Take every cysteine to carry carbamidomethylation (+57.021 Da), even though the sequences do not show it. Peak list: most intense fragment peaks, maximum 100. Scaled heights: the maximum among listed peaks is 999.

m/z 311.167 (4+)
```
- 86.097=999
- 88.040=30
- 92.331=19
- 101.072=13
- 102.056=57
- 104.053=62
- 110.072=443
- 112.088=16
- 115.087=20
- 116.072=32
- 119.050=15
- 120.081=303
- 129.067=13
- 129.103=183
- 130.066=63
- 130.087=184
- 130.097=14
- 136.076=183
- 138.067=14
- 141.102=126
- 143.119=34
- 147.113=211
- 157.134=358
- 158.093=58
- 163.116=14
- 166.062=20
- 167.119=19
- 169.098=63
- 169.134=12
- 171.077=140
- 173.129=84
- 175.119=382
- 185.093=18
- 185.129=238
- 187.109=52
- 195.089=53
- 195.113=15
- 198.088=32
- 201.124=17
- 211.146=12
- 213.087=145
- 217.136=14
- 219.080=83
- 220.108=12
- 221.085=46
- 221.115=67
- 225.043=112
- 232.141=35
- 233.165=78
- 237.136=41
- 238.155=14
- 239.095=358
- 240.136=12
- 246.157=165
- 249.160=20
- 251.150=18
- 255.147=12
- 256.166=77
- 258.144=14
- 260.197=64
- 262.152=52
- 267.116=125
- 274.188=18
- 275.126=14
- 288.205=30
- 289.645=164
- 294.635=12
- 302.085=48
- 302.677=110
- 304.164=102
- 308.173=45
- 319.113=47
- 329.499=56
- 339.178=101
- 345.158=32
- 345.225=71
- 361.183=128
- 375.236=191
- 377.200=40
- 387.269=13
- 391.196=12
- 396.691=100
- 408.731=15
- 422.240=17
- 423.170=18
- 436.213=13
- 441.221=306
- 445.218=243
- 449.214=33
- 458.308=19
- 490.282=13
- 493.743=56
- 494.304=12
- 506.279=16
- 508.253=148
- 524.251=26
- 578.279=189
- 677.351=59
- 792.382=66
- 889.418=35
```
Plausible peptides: {"ALAPPDVHHER": "99%"}
Elemental formula: C54H84N18O16; Calculated mass: 1240.6313 Da; Matched intensity: 53%; Cleavages seen: 9 of 10; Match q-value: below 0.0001; Measured neutral mass: 1240.639 Da; Order not fixed by the main ion series: A1-L2
What each peak is:
Imm-L/I 86.10
Imm-D 88.04
Imm-E 102.06
Imm-H 110.07
Imm-R-NH3 112.09
internal AP-CO 141.10
a2+ 157.13
y1-NH3+ 158.09
b2-H2O+ 167.12
internal AP 169.10
y1+ 175.12
internal PD-CO 185.09
b2+ 185.13
internal PP 195.11
internal PD 213.09
y3++ 221.12
internal VH 237.14
b3-H2O+ 238.16
b3+ 256.17
internal HH 275.13
y4++ 289.65
y2+ 304.16
y8+++ 329.50
y5++ 339.18
y6++ 396.69
y7-H2O++ 436.21
y3+ 441.22
y7++ 445.22
internal PDVH 449.21
y8++ 493.74
y4+ 578.28
y5+ 677.35
y6+ 792.38

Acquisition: Material from Mus musculus was analysed. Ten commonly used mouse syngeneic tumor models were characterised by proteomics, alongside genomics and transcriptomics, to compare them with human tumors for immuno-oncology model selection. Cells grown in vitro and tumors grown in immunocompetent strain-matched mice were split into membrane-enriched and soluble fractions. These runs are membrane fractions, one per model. Sample conditions: strain: RENCA; tumor type: renal cancer; extract: membrane-enriched fraction. The protease used was trypsin. MS instrument: Q Exactive | fragmentation: HCD.